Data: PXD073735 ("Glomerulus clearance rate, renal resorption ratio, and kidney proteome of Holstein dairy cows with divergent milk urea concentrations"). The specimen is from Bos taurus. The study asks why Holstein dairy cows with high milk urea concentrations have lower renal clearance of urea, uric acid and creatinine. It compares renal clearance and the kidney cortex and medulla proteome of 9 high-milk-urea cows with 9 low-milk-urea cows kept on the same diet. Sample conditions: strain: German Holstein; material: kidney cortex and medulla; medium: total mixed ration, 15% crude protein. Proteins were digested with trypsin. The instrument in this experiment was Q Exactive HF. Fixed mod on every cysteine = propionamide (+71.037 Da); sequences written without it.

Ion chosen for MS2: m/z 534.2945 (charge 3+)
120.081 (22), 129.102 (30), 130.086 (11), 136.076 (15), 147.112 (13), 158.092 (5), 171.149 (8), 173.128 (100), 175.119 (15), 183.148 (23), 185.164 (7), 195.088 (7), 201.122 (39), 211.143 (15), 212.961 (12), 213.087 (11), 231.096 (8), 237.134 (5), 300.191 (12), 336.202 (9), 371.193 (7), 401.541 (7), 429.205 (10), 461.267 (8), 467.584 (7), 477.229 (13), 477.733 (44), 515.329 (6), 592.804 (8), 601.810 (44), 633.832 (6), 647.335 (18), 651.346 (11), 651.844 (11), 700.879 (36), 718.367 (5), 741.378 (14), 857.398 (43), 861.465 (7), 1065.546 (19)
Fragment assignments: y1 at 147.112, y4 at 461.267, y6 at 647.335, y8 at 861.465, y10 at 1065.546, y11^2+ at 601.810, y12^2+ at 651.346, y13^2+ at 700.879, b2 at 201.122, b3 at 300.191, y1-18 at 129.102, y1-17 at 130.086, y11-18^2+ at 592.804, a2 at 173.128, int HG at 195.088, int VH at 237.134, int VVH at 336.202, immonium F at 120.081, y12^2+ isotope at 651.844
Interpretation: TVVVHGFTLGEKGEK
Assignment confidence: 0.99
Alternatives: n/a
Mods: none
Chemical formula: C72H117N19O22
Theoretical neutral mass: 1599.8621 Da
Error: -0.2 ppm
Bonds covered: 8 of 14
Source protein: Isoleucine--tRNA ligase, mitochondrial (IARS2, G3MWG4)
Position in protein: 650-664
Taxon: Bos taurus
Order taken from the database: T1-V2, G6-F7, T8-L9, G10-E11, K12-E14